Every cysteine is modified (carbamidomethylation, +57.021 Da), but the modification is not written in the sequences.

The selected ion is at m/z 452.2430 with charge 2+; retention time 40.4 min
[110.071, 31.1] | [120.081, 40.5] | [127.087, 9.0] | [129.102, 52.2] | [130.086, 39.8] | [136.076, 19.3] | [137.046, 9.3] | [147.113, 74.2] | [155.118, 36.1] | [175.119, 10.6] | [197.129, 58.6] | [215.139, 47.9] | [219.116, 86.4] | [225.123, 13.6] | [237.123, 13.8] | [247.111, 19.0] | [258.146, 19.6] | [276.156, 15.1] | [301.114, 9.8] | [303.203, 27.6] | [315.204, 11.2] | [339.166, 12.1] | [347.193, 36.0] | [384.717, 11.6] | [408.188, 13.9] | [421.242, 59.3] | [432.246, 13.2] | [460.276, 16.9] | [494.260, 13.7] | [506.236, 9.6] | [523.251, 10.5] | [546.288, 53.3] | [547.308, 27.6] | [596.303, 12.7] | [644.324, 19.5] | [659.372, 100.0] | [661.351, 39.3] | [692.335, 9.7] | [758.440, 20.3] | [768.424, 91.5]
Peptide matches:
1. ELNSLAEK, very high
PTMs: none
Elemental formula: C38H66N10O15
Calculated monoisotopic mass: 902.4709 Da
Mass error: +0.6 ppm
Share of listed intensity explained: 34%
Cleavages seen: 6 of 7
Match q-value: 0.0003
Source protein: Large ribosomal subunit protein bL17 (rplQ, A0A857DG31)
Residues: 39-46
Species: Dehalobacter restrictus
Fragment assignments: 147.113 [y1] | 129.102 [y1-18] | 215.139 [a2] | 130.086 [y1-17] | 661.351 [y6] | 347.193 [y3] | 547.308 [y5] | 258.146 [y2-18] | 644.324 [y6-17] | 460.276 [y4] | 276.156 [y2] | 225.123 [b2-18] | 339.166 [b3-18]

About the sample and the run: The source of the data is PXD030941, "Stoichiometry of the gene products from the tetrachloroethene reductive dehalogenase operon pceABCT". Sample: Dehalobacter restrictus. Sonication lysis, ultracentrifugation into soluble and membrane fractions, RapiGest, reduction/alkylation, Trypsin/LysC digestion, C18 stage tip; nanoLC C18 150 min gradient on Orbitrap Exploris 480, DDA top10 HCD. The sample was digested using trypsin. The instrument in this experiment was Orbitrap Exploris 480; ions were fragmented by HCD.